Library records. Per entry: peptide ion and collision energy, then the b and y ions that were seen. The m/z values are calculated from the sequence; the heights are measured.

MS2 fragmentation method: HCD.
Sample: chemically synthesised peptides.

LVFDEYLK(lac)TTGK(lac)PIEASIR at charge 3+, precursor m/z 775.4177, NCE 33
175.119: 5 y1,
213.160: 8 b2,
288.203: 1 y2,
360.228: 1 b3,
375.235: 3 y3,
393.229: 14 y7^2+,
446.272: 10 y4,
475.255: 1 b4,
493.287: 2 y8^2+,
540.784: 1 b8^2+,
575.315: 17 y5,
604.298: 2 b5,
688.399: 8 y6,
722.904: 1 y12^2+,
767.361: 6 b6,
785.452: 100 y7,
880.445: 4 b7,
975.509: 3 b16^2+,
985.568: 5 y8,
1042.589: 17 y9,
1080.561: 3 b8,
1143.637: 9 y10,
1181.609: 1 b9,
1244.684: 10 y11,
1339.678: 1 b11,
1444.801: 2 y12,
1557.885: 1 y13

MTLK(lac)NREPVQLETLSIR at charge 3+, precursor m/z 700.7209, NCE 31
175.119: 100 y1,
233.095: 35 b2,
244.663: 3 y4^2+,
288.203: 7 y2,
295.187: 3 y5^2+,
346.180: 1 b3,
359.708: 1 y6^2+,
375.235: 34 y3,
473.245: 7 b7^2+,
488.319: 7 y4,
521.771: 6 b8^2+,
571.305: 2 b9^2+,
589.367: 22 y5,
635.335: 20 b10^2+,
718.409: 44 y6,
720.912: 2 y12^2+,
777.934: 40 y13^2+,
816.440: 9 b6,
831.493: 30 y7,
877.992: 29 y14^2+,
934.534: 69 y15^2+,
945.482: 27 b7,
959.552: 35 y8,
985.057: 17 y16^2+,
1042.535: 14 b8,
1058.620: 5 y9,
1141.603: 23 b9,
1155.673: 7 y10,
1269.662: 2 b10,
1284.716: 5 y11,
1382.746: 3 b11

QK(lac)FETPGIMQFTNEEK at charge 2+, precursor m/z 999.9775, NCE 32
147.113: 17 y1,
276.155: 19 y2,
329.182: 100 b2,
405.198: 3 y3,
476.250: 18 b3,
487.253: 30 b8^2+,
519.241: 10 y4,
605.293: 10 b4,
620.289: 11 y5,
647.311: 11 y11^2+,
706.341: 10 b5,
767.357: 13 y6,
862.403: 1 b14^2+,
895.416: 8 y7,
935.948: 2 y15^2+,
973.499: 9 b8,
1026.456: 16 y8,
1104.539: 2 b9,
1196.562: 10 y10,
1293.614: 46 y11,
1394.662: 8 y12,
1523.705: 2 y13,
1670.773: 4 y14

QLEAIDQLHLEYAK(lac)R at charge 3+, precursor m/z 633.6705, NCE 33
175.119: 89 y1,
242.150: 11 b2,
371.193: 6 b3,
375.235: 7 y2,
446.272: 12 y3,
494.764: 50 y7^2+,
551.306: 14 y8^2+,
609.336: 39 y4,
615.336: 11 y9^2+,
670.341: 4 b6,
672.849: 60 y10^2+,
729.391: 34 y11^2+,
738.378: 79 y5,
764.910: 36 y12^2+,
829.431: 28 y13^2+,
851.462: 100 y6,
885.973: 4 y14^2+,
988.521: 88 y7,
1101.605: 23 y8,
1229.664: 6 y9,
1344.691: 10 y10

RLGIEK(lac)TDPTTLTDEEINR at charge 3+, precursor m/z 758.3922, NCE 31
175.119: 52 y1,
270.192: 6 b2,
289.162: 7 y2,
327.214: 5 b3,
435.756: 8 b7^2+,
440.298: 35 b4,
493.269: 3 b8^2+,
495.249: 7 y8^2+,
531.289: 22 y4,
541.796: 7 b9^2+,
569.341: 34 b5,
592.320: 8 b10^2+,
596.296: 1 y10^2+,
642.843: 2 b11^2+,
644.823: 9 y11^2+,
660.331: 29 y5,
699.385: 10 b12^2+,
702.336: 4 y12^2+,
749.909: 10 b13^2+,
769.457: 17 b6,
775.358: 50 y6,
807.423: 8 b14^2+,
870.504: 30 b7,
876.406: 88 y7,
936.465: 1 b16^2+,
985.531: 100 b8,
989.490: 25 y8,
1082.584: 1 b9,
1090.537: 29 y9,
1183.632: 9 b10,
1191.585: 10 y10,
1284.679: 6 b11,
1288.638: 16 y11,
1397.763: 2 b12,
1403.665: 1 y12,
1504.713: 1 y13

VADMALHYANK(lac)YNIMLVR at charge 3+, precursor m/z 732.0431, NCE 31
171.113: 55 b2,
175.119: 47 y1,
274.187: 17 y2,
286.140: 47 b3,
316.202: 1 y5^2+,
369.684: 1 b7^2+,
387.271: 29 y3,
417.180: 5 b4,
451.215: 2 b8^2+,
488.217: 4 b5,
518.312: 70 y4,
543.755: 1 b10^2+,
554.813: 4 y8^2+,
601.301: 4 b6,
611.834: 1 y9^2+,
631.396: 35 y5,
643.814: 20 b11^2+,
738.360: 15 b7,
745.439: 100 y6,
797.414: 24 y12^2+,
838.909: 6 b14^2+,
853.956: 5 y13^2+,
889.475: 6 y14^2+,
901.424: 13 b8,
904.429: 2 b15^2+,
908.502: 41 y7,
954.995: 7 y15^2+,
960.971: 1 b16^2+,
972.461: 9 b9,
1010.505: 1 b17^2+,
1012.508: 30 y16^2+,
1048.027: 16 y17^2+,
1086.504: 20 b10,
1108.618: 12 y8,
1222.661: 16 y9,
1286.620: 12 b11,
1293.698: 27 y10,
1449.683: 1 b12,
1456.762: 28 y11,
1563.726: 1 b13,
1593.821: 8 y12,
1706.905: 1 y13

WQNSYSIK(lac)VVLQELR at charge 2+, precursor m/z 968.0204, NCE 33
175.119: 69 y1,
288.203: 50 y2,
315.145: 45 b2,
417.246: 16 y3,
540.261: 36 b8^2+,
545.304: 26 y4,
658.388: 53 y5,
757.457: 57 y6,
856.525: 48 y7,
1056.641: 100 y8,
1169.725: 39 y9,
1256.757: 91 y10,
1419.821: 48 y11,
1506.853: 42 y12,
1620.896: 71 y13

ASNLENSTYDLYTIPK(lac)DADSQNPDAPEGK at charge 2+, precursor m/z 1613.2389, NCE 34
204.134: 25 y2,
273.119: 16 b3,
386.203: 18 b4,
430.230: 83 y4,
501.267: 61 y5,
515.246: 11 b5,
616.294: 7 y6,
713.346: 100 y7,
716.321: 10 b7,
827.389: 40 y8,
955.448: 7 y9,
1042.480: 32 y10,
1095.459: 11 b10,
1157.507: 17 y11,
1208.543: 10 b11,
1228.544: 18 y12,
1343.571: 11 y13,
1640.740: 89 y15,
1753.824: 10 y16

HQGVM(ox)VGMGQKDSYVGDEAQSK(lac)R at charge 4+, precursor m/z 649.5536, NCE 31
162.077: 1 b3^2+,
175.119: 32 y1,
188.121: 1 y2^2+,
211.611: 3 b4^2+,
221.126: 1 y5^3+,
231.637: 2 y3^2+,
264.140: 1 y6^3+,
266.125: 25 b2,
285.129: 23 b5^2+,
295.666: 9 y4^2+,
323.146: 4 b3,
331.185: 12 y5^2+,
334.663: 6 b6^2+,
363.174: 20 b7^2+,
375.235: 17 y2,
395.706: 1 y6^2+,
422.215: 27 b4,
428.694: 1 b8^2+,
453.220: 2 y7^2+,
457.205: 1 b9^2+,
457.876: 1 b13^3+,
462.267: 93 y3,
476.220: 3 y12^3+,
481.731: 2 y8^2+,
512.231: 1 b14^3+,
521.234: 2 b10^2+,
531.265: 3 y9^2+,
545.254: 1 b15^3+,
564.261: 1 b16^3+,
569.250: 28 b5,
585.281: 1 b11^2+,
590.326: 100 y4,
602.603: 1 b17^3+,
624.292: 1 y16^3+,
642.795: 11 b12^2+,
643.299: 13 y17^3+,
645.617: 1 b18^3+,
656.312: 1 y11^2+,
661.363: 72 y5,
668.318: 24 b6,
676.321: 1 y18^3+,
686.311: 31 b13^2+,
713.826: 1 y12^2+,
725.333: 22 y19^3+,
725.340: 22 b7,
740.993: 1 b21^3+,
758.356: 1 y20^3+,
767.842: 36 b14^2+,
777.363: 1 y21^3+,
777.873: 1 y13^2+,
790.405: 21 y6,
817.377: 9 b15^2+,
841.903: 1 y14^2+,
845.887: 2 b16^2+,
856.380: 19 b8,
870.413: 6 y15^2+,
903.401: 23 b17^2+,
905.432: 13 y7,
913.402: 5 b9,
935.934: 3 y16^2+,
962.454: 45 y8,
964.444: 6 y17^2+,
967.922: 6 b18^2+,
1003.441: 1 b19^2+,
1013.979: 2 y18^2+,
1041.460: 16 b10,
1061.522: 5 y9,
1067.470: 1 b20^2+,
1110.986: 1 b21^2+,
1165.541: 1 y21^2+,
1169.555: 2 b11,
1224.585: 1 y10,
1284.582: 1 b12,
1311.618: 1 y11,
1371.614: 1 b13,
1426.645: 2 y12,
1534.678: 1 b14,
1554.739: 1 y13

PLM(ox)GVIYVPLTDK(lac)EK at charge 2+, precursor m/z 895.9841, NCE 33
147.113: 6 y1,
211.144: 23 b2,
276.155: 3 y2,
358.180: 25 b3,
415.201: 21 b4,
476.271: 17 y3,
514.269: 26 b5,
591.298: 10 y4,
627.353: 13 b6,
692.346: 16 y5,
790.417: 6 b7,
805.430: 3 y6,
889.485: 4 b8,
902.483: 100 y7,
1001.551: 20 y8,
1164.615: 28 y9,
1277.699: 30 y10,
1376.767: 3 y11,
1433.789: 9 y12,
1580.824: 3 y13

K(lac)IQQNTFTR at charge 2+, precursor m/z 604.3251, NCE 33
175.119: 9 y1,
276.167: 7 y2,
314.207: 13 b2,
423.235: 8 y3,
442.266: 6 b3,
447.725: 1 y7^2+,
524.283: 7 y4,
570.325: 1 b4,
638.326: 16 y5,
766.384: 29 y6,
894.443: 100 y7,
1007.527: 21 y8